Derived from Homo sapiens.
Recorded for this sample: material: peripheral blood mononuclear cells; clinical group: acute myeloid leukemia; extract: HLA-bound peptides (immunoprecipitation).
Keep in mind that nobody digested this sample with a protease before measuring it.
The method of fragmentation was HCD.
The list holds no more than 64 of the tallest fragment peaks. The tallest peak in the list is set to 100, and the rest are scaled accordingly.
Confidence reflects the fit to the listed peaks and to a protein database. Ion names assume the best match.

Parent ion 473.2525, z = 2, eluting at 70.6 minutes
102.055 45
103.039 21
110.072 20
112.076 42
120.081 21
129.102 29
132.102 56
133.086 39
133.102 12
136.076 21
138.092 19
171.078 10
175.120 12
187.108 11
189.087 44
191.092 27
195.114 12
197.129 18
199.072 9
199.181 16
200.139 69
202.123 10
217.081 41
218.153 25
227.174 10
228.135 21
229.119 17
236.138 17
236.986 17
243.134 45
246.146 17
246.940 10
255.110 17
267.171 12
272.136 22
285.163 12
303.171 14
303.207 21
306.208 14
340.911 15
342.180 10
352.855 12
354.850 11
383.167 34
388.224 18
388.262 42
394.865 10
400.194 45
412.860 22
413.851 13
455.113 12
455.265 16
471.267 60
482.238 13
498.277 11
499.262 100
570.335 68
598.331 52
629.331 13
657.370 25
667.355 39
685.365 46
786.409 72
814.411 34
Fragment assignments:
132.102 y1 +L
272.136 b2 +DR
400.194 b3 +Q
499.262 b4 +V
598.331 b5 +V
685.365 b6 +S
814.411 b7 +E
243.134 y2-H2O
255.110 b2-NH3
383.167 b3-NH3
482.238 b4-NH3
667.355 b6-H2O
471.267 a4
570.335 a5
657.370 a6
786.409 a7
102.055 imm E
Proposed peptides:
1. DRQVVSEL | 99%
Modifications: none; Share of listed intensity explained: 46%; Order taken from the database: D1-R2